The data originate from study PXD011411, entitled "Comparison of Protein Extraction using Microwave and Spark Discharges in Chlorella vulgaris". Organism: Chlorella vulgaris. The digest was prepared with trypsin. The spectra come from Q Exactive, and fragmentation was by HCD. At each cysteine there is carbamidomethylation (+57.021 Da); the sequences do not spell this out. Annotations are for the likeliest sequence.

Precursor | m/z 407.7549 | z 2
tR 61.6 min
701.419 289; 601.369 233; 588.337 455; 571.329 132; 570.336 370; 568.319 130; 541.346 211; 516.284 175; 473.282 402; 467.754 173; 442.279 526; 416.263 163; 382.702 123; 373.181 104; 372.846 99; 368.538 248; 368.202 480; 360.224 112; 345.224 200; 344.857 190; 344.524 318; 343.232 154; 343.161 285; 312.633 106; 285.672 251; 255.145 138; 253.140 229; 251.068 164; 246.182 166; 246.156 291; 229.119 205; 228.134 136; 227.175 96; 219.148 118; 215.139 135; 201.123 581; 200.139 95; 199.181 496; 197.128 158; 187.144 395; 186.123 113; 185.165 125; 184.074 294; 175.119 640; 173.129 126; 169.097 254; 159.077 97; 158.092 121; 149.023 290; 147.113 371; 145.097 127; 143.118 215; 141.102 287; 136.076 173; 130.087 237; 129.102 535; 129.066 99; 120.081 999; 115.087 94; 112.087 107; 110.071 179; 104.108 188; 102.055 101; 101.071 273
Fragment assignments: 147.113 -> y1, 246.182 -> y2, 360.224 -> y3, 588.337 -> y5, 701.419 -> y6, 227.175 -> b2, 129.102 -> y1-H2O, 130.087 -> y1-NH3, 199.181 -> a2
Assignment: ILDINVK, good, 95%
Mods: none | Molecular formula: C37H67N9O11 | Precursor error: -0.9 ppm | Share of listed intensity explained: 18% | Cleavages seen: 5 of 6 | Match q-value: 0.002 | From protein: Dehydrogenase/reductase SDR family member 4 (D9Q98_001793, A0A9D4Z022) | Organism: Chlorella vulgaris | Neutral mass: 813.495 Da | Residues whose order the peaks leave open: D3-I4